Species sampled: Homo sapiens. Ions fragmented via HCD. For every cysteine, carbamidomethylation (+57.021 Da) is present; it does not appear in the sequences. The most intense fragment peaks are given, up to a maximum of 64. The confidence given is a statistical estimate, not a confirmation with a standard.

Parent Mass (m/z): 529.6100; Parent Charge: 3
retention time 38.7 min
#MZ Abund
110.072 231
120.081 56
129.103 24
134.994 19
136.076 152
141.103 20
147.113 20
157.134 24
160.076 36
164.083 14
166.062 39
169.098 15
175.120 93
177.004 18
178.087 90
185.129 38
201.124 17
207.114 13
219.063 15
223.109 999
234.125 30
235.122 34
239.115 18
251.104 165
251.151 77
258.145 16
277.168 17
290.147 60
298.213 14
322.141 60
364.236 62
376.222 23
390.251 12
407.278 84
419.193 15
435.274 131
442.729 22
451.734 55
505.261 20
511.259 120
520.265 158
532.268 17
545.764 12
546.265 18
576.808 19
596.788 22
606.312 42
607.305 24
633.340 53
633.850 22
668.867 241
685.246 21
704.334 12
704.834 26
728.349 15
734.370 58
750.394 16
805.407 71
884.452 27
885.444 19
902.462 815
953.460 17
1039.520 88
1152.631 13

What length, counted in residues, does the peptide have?
It has 14 residues.

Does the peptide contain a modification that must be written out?
No modification to report.

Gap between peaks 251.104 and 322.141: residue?
The spacing comes out at 71.037. That corresponds to alanine (A), residue mass 71.037.

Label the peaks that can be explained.
110.072 is imm(H), 136.076 is imm(Y), 141.103 is internal PA-CO, 157.134 is internal AL-CO, 169.098 is internal PA, 175.120 is y1+, 185.129 is internal AL, 223.109 is a2+, 251.104 is b2+, 251.151 is internal IH, 290.147 is y2+, 298.213 is internal ALI, 322.141 is b3+, 364.236 is internal LIH, 419.193 is y3+, 435.274 is internal ALIH, 442.729 is y8-H2O++, 451.734 is y8++, 511.259 is y9-H2O++, 520.265 is y9++, 576.808 is y10++, 668.867 is y12++, 734.370 is y6+, 750.394 is y13++, 805.407 is y7+, 884.452 is y8-H2O+, 902.462 is y8+, 1039.520 is y9+

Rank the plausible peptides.
SYALIHPATTLEDR, probable